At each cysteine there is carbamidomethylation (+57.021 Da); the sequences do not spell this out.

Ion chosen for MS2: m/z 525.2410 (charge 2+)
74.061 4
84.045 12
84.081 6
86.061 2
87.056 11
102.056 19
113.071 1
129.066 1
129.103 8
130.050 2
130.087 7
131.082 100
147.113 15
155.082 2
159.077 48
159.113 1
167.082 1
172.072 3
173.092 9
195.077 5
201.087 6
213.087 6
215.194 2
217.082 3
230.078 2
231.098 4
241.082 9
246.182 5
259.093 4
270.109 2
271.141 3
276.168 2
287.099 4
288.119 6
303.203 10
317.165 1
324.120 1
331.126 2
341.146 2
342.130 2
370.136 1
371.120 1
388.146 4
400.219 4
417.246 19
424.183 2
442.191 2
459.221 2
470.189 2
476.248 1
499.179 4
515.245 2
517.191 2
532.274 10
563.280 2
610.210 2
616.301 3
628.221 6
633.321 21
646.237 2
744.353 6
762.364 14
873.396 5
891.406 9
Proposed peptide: SAEETDNGVK
Confidence: 99%
Alternatives: n/a
Modified residues: none | Chemical formula: C41H68N12O20 | Calculated mass: 1048.4673 Da | Share of listed intensity explained: 88% | Cleavages seen: 8 of 9 | Order not fixed by the main ion series: S1-A2
Labelled peaks: 147.113 -> y1 | 246.182 -> y2 | 303.203 -> y3 | 417.246 -> y4 | 532.274 -> y5 | 633.321 -> y6 | 317.165 -> y6^2 | 762.364 -> y7 | 891.406 -> y8 | 159.077 -> b2 | 288.119 -> b3 | 129.103 -> y1-H2O | 130.087 -> y1-NH3 | 400.219 -> y4-NH3 | 515.245 -> y5-NH3 | 616.301 -> y6-NH3 | 744.353 -> y7-H2O | 873.396 -> y8-H2O | 270.109 -> b3-H2O | 131.082 -> a2 | 172.072 -> int NG | 173.092 -> int AE-CO | 201.087 -> int AE | 213.087 -> int ET-H2O | 217.082 -> int TD | 230.078 -> int DN | 231.098 -> int ET | 241.082 -> int EE-H2O | 259.093 -> int EE | 271.141 -> int NGV | 287.099 -> int DNG | 331.126 -> int TDN | 388.146 -> int TDNG | 74.061 -> immonium T | 84.045 -> immonium E-H2O | 84.081 -> immonium K-NH3 | 87.056 -> immonium N | 102.056 -> immonium E

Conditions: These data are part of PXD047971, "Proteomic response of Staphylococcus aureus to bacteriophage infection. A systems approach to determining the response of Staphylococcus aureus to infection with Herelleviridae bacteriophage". Source organism: Staphylococcus aureus. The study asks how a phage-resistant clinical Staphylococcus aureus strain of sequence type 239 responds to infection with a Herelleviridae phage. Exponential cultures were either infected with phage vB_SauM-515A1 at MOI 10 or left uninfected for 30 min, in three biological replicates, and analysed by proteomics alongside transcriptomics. Recorded for this sample: strain: SA191REV (sequence type 239); material: cells; medium: LB. Enzyme: trypsin. Tandem mass spectra were obtained on Q Exactive HF.